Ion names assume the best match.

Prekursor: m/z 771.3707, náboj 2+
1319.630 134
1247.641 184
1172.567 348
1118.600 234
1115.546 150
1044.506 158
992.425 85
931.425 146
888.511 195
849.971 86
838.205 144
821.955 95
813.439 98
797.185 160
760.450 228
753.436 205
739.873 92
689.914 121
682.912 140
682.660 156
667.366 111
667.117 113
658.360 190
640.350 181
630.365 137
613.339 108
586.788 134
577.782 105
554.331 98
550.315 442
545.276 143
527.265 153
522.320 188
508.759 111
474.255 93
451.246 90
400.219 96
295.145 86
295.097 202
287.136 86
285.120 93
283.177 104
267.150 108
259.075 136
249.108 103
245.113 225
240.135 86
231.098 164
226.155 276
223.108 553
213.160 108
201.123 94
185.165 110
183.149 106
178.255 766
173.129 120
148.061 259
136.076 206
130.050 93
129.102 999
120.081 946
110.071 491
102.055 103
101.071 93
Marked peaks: [(148.061, "y1"), (295.097, "y2"), (992.425, "y8"), (451.246, "b3"), (550.315, "b4"), (760.450, "b6"), (888.511, "b7"), (1118.600, "b9"), (1247.641, "b10"), (130.050, "y1-H2O"), (231.098, "y2-CH4SO"), (522.320, "a4"), (101.071, "imm. Q"), (102.055, "imm. E"), (120.081, "imm. F")]
Peptide call: FRFVPIQTEEM[Oxidation]E [0.99]
Mods: oxidation on M11; Calculated monoisotopic mass: 1540.7232 Da; Error: +2.4 ppm; Intensity explained: 28%; Organism: Homo sapiens

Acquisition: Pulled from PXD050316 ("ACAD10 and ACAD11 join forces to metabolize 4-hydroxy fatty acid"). Material from Homo sapiens was analysed. enzyme=Glu-C. The mass spectrometer used was Orbitrap Fusion Lumos, with HCD as the fragmentation method.